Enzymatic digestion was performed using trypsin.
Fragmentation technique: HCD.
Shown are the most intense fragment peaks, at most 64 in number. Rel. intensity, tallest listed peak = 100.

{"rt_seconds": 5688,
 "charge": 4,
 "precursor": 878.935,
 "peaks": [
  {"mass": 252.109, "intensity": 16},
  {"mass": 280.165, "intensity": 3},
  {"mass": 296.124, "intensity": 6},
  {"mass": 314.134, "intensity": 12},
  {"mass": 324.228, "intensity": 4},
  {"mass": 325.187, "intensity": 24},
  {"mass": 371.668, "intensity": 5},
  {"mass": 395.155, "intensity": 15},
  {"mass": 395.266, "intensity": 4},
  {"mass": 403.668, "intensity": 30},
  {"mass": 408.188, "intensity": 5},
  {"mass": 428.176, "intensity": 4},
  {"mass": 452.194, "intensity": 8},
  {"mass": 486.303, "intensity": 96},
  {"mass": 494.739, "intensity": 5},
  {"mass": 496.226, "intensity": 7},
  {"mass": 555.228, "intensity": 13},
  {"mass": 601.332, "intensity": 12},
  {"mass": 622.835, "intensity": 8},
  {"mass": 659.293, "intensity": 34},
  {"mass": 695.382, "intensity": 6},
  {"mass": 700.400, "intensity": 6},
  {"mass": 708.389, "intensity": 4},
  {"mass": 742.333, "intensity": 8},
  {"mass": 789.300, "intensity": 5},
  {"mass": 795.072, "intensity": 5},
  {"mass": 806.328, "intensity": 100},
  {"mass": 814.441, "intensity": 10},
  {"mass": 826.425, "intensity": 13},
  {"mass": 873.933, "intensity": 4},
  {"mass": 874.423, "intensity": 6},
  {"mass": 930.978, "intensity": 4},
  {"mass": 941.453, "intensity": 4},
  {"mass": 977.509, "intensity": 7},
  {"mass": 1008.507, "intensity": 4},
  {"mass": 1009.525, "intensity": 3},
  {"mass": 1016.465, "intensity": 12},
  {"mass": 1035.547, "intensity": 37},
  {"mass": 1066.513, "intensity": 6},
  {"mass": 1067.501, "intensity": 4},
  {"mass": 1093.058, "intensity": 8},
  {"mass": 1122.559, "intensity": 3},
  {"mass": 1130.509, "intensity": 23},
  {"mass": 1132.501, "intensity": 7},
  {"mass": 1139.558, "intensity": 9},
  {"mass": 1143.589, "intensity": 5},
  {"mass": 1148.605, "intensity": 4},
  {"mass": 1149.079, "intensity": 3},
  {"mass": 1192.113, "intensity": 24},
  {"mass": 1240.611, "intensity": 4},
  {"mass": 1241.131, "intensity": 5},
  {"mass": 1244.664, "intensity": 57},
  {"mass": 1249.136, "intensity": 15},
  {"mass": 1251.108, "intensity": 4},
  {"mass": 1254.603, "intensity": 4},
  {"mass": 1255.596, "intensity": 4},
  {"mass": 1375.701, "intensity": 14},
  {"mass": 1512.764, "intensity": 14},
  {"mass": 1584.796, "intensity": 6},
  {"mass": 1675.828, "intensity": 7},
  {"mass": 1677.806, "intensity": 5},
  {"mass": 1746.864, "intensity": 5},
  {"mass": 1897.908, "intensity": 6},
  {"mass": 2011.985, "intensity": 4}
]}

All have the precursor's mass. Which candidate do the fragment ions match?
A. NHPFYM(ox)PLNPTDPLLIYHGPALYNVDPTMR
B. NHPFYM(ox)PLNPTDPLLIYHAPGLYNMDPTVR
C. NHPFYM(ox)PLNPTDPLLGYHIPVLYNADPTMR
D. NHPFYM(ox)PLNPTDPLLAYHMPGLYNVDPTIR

D

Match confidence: 0.99
Matched peaks: 252.11 b2; 296.12 internal PTD-18; 314.13 internal PTD; 324.23 internal PLL; 325.19 internal PLN; 395.16 b6-17(2+); 395.27 internal PLLA; 403.67 b6(2+); 428.18 internal NPTD; 452.19 b7(2+); 486.30 y4; 496.23 b4; 555.23 internal PFYM(ox); 601.33 y5; 622.84 y11(2+); 659.29 b5; 700.40 y6; 742.33 b6-64; 789.30 b6-17; 795.07 y21(3+); 806.33 b6; 814.44 y7; 873.93 y15(2+); 874.42 precursor-18(4+); 977.51 y8; 1016.47 b8; 1035.55 y18(2+); 1066.51 b9-64; 1093.06 y19(2+); 1130.51 b9; 1143.59 y20(2+); 1192.11 y21(2+); 1240.61 y22-17(2+); 1244.66 y11; 1249.14 y22(2+); 1375.70 y12; 1512.76 y13; 1675.83 y14; 1746.86 y15